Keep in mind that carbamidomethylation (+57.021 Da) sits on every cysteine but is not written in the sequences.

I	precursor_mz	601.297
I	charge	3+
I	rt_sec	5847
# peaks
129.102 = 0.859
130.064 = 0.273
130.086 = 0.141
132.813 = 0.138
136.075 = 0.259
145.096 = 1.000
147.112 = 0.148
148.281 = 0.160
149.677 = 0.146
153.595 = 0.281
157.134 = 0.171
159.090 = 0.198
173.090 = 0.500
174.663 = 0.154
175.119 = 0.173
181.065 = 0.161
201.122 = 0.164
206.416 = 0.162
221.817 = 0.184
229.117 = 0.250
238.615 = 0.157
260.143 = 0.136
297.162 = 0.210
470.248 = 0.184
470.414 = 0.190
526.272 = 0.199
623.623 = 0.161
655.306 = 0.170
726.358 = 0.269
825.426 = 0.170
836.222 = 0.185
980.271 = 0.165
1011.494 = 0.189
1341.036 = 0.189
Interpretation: TAVEDFKWVAETFMK
ID confidence: almost certain, 99%
Alternative assignments: none in contention
Chemical formula: C84H124N18O24S; Theoretical neutral mass: 1800.8757 Da; Matched intensity: 49%; Cleavages seen: 7 of 14; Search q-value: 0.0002; Protein: Sulfopyruvate decarboxylase, alpha subunit (comD, A0A0K2G8W0); Residues: 132-146; Order not shown by the fragments: T1-A2, V3-K7, T12-M14
Labelled peaks:
- y1-H2O+, 129.102
- y1-NH3+, 130.086
- a2+, 145.096
- y1+, 147.112
- Imm-W, 159.090
- b2+, 173.090
- y2-H2O+, 260.143
- y4+, 526.272
- y5+, 655.306
- y6+, 726.358
- y7+, 825.426
- y8+, 1011.494

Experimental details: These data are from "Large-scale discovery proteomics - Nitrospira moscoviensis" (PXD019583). The biological material was derived from Nitrospira moscoviensis. Sample details: run type: fraction series; strain: M-1; genome: NZ_CP011801.1; material: cells; medium: NOB mineral salts medium with nitrite; setting: membrane bioreactor, steady state; extract: soluble protein fraction, high pH reversed-phase fractionated; fraction: high pH fraction 7. Peptides were produced with trypsin as the protease. Spectra were acquired on Q Exactive.